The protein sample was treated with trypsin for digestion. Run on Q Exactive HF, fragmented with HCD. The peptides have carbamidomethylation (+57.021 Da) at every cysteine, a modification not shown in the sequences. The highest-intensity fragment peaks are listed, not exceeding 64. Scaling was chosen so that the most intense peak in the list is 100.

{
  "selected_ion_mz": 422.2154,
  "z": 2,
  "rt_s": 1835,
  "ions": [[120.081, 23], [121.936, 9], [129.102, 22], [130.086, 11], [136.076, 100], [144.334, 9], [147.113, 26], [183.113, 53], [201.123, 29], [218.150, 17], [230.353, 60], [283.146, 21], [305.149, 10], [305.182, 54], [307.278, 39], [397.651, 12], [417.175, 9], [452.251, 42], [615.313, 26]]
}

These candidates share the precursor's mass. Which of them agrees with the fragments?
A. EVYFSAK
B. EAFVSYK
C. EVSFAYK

Choice A, EVYFSAK. Count of matched b and y ions: 5 for A, 1 for B and 2 for C.

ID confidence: secure
Fragment matches:
immonium F 120.081
y1-18 129.102
y1-17 130.086
immonium Y 136.076
y1 147.113
a2 201.123
y2 218.150
y3 305.182
y4 452.251
y5 615.313